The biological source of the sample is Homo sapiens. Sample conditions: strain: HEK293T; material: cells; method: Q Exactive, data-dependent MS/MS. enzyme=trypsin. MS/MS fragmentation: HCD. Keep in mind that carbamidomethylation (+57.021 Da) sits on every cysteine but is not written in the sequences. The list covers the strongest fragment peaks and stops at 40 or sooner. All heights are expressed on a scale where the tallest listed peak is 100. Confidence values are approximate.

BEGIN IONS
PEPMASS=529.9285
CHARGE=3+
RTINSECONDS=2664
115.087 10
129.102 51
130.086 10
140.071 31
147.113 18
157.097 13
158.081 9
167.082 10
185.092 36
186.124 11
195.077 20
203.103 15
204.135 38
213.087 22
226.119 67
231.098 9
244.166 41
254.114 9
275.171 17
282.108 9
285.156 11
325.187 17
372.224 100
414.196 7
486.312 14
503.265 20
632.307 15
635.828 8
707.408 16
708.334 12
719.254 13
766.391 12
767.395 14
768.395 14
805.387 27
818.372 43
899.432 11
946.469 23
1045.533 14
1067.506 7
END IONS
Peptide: ETSPQVKGEEMPAGK
Match confidence: very high
Elemental formula: C66H110N18O25S | Explained intensity: 68% | Bonds covered: 11 of 14 | Species: Homo sapiens | Precursor neutral mass: 1586.764 Da | Stretches of unproven order: E1-T2, P4-Q5, G8-E9
Peak labels:
| m/z | ion |
|---|---|
| 147.113 | y1 |
| 204.135 | y2 |
| 275.171 | y3 |
| 372.224 | y4 |
| 503.265 | y5 |
| 632.307 | y6 |
| 818.372 | y8 |
| 946.469 | y9 |
| 1045.533 | y10 |
| 635.828 | y12^2 |
| 231.098 | b2 |
| 129.102 | y1-H2O |
| 130.086 | y1-NH3 |
| 186.124 | y2-H2O |
| 213.087 | b2-H2O |
| 1067.506 | b10-H2O |
| 203.103 | a2 |
| 157.097 | int. SP-CO |
| 167.082 | int. SP-H2O |
| 185.092 | int. SP |
| 226.119 | int. PQ |
| 325.187 | int. PQV |
| 414.196 | int. TSPQ |